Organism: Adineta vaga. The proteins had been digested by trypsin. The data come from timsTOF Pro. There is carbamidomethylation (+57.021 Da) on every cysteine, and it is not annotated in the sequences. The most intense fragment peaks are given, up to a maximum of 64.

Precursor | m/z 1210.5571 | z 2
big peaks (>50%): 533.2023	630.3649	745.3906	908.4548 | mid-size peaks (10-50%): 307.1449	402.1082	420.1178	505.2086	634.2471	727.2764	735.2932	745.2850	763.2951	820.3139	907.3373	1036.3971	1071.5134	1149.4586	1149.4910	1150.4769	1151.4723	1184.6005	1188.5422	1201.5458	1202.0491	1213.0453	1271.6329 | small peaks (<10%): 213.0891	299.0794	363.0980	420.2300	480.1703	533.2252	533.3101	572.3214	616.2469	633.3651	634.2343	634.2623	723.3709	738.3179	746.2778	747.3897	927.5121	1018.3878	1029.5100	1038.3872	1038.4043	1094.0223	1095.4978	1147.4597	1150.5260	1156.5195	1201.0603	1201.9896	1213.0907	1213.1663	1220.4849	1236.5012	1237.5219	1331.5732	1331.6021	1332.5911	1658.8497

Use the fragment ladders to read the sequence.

Taking the precursor at m/z 1210.5571 with its charge of 2+, we get a neutral mass of 2419.100 Da.

y ladder, starting at 19.018 for water plus a proton, read from the C-terminus:
y2 307.1449: +288.1271 = a gap that could be C(+57.02) + K
y3 420.2300: +113.0851 = L/I
y4 533.3101: +113.0801 = L/I
y5 630.3649: +97.0548 = P
y6 745.3906: +115.0257 = D
y7 908.4548: +163.0642 = Y
y8 1071.5134: +163.0586 = Y
y9 1184.6005: +113.0871 = L/I
y10 1271.6329: +87.0324 = S
Between the last y ion and the whole peptide (MH+): 1148.47 = a gap, left open

b-ion ladder, read starting at the N-terminus, from a single proton (1.007):
b? 363.0980: +362.0907 = a gap, left open
b? 420.1178: +57.0198 = G
b? 533.2023: +113.0845 = L/I
b? 634.2471: +101.0448 = T
b? 763.2951: +129.0480 = E
b? 820.3139: +57.0188 = G
b? 907.3373: +87.0234 = S
b? 1036.3971: +129.0598 = E
b? 1236.5012: +200.1041 = a gap that could be L/I + S, or T + V

Given the precursor mass, the b ion at 1036.3971 and the y ion at 1271.6329 break bonds that are 113.08 apart: L/I

Together the steps give <gap 362.0907>GLTEGSELSLYYDPLL<gap 288.1271>, with each open stretch written as its mass. Read L as L or I.

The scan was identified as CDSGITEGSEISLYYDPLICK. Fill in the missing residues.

362.0907 = C(cam)DS (calculated 362.090)
288.1271 = C(cam)K (calculated 288.126)
Whole peptide: calculated 2419.092 Da, measured 2419.100.

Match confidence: confident
Ions assigned: 307.1449 y_2 +CK, 420.2300 y_3 +I, 533.3101 y_4 +L, 630.3649 y_5 +P, 745.3906 y_6 +D, 908.4548 y_7 +Y, 1071.5134 y_8 +Y, 1184.6005 y_9 +L, 1271.6329 y_10 +S, 1029.5100 y_18^2+, 363.0980 b_3 +CDS, 420.1178 b_4 +G, 533.2023 b_5 +I, 634.2471 b_6 +T, 763.2951 b_7 +E, 820.3139 b_8 +G, 907.3373 b_9 +S, 1036.3971 b_10 +E, 1149.4586 b_11 +I, 1236.5012 b_12 +S, 402.1082 b_4-H2O, 616.2469 b_6-H2O, 745.2850 b_7-H2O, 1018.3878 b_10-H2O, 1331.5732 b_13-H2O, 505.2086 a_5, 735.2932 a_7, 1201.5458 precursor-H2O^2+, 1202.0491 precursor-NH3^2+, 213.0891 DP internal